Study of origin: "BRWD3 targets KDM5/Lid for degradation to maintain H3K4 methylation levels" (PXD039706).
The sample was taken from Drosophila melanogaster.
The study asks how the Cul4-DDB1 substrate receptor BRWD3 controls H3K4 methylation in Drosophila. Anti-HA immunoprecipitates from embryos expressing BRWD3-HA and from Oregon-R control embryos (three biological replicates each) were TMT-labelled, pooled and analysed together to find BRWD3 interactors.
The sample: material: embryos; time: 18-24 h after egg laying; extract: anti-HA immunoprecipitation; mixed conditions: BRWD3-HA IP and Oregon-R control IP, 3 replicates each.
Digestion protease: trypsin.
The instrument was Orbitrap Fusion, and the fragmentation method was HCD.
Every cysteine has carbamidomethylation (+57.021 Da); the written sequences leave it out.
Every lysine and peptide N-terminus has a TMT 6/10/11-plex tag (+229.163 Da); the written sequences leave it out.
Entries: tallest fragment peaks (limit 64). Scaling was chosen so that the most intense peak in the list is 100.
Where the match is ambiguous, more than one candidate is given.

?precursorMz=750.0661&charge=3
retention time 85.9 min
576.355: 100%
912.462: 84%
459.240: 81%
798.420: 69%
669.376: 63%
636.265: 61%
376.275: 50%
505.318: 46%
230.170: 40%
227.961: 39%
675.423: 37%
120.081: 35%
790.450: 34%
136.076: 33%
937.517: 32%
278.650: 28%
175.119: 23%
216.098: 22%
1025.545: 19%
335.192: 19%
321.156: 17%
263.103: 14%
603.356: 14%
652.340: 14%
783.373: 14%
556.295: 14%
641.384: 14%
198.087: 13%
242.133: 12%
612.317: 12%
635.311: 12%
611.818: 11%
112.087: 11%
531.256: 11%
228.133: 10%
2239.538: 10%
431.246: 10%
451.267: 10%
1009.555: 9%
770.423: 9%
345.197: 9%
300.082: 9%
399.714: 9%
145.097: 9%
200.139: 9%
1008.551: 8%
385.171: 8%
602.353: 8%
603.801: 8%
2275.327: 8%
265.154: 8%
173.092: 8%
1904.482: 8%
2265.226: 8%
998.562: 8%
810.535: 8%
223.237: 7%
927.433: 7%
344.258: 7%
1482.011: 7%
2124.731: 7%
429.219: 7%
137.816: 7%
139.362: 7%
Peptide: DNPLENLNTAFDVAEK
ID confidence: 0.99
PTMs: only the fixed ones; Elemental formula: C93[13C]8H160N22[15N]2O33; Theoretical neutral mass: 2247.1789 Da; Mass error: -1.1 ppm; Matched intensity: 63%; Bond coverage: 14 of 15; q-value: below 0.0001; Organism: Drosophila melanogaster
Fragment annotation:
- 576.355: y(3)
- 912.462: b(6)
- 459.240: b(2)
- 798.420: b(5)
- 669.376: b(4)
- 376.275: y(1)
- 505.318: y(2)
- 230.170: cleaved tag
- 675.423: y(4)
- 120.081: imm. F
- 790.450: y(5)
- 937.517: y(6)
- 216.098: int NT
- 1025.545: b(7)
- 263.103: int FD
- 556.295: b(3)
- 641.384: a(4)
- 198.087: int NT-H2O
- 228.133: int NL
- 431.246: a(2)
- 1009.555: y(7)+i
- 770.423: a(5)
- 345.197: b(1)
- 145.097: int TA-CO
- 200.139: int NL-CO
- 1008.551: y(7)
- 173.092: int TA